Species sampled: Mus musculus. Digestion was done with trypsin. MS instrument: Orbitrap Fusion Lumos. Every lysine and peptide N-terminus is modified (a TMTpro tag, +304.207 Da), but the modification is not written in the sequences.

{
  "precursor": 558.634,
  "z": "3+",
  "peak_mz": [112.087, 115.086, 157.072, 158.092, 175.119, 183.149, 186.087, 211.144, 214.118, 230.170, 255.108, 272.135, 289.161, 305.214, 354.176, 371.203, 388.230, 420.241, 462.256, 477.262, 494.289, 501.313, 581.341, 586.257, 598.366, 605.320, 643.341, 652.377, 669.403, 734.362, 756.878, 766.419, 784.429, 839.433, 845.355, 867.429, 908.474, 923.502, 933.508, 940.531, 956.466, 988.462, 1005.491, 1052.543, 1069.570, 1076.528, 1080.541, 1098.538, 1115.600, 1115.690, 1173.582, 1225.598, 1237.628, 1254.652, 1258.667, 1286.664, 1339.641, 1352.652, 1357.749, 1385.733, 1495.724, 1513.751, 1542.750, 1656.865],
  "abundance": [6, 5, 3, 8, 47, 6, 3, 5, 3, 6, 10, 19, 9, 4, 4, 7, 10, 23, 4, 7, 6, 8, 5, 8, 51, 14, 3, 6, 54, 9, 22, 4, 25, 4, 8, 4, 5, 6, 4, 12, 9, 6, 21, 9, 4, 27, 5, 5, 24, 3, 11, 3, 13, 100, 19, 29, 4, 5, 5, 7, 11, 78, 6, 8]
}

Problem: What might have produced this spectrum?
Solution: DGQERDAPIVNR
Reliability: confident

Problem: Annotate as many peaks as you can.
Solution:
mz,ion
112.087,imm R-NH3
158.092,y1-NH3
175.119,y1
183.149,int. PI-CO
186.087,int. GQ
211.144,int. PI
214.118,int. VN
272.135,y2-NH3
289.161,y2
305.214,whole tag
371.203,y3-NH3
388.230,y3
420.241,b1
462.256,y8-NH3++
477.262,b2
501.313,y4
581.341,y5-NH3
598.366,y5
605.320,b3
652.377,y6-NH3
669.403,y6
734.362,b4
766.419,y7-H2O
784.429,y7
923.502,y8-NH3
940.531,y8
988.462,b6-NH3
1005.491,b6
1052.543,y9-NH3
1069.570,y9
1076.528,b7
1173.582,b8
1237.628,y11-NH3
1254.652,y11
1258.667,a9
1286.664,b9
1385.733,b10

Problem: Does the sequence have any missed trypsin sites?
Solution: The enzyme failed to cut after R5, giving a count of 1.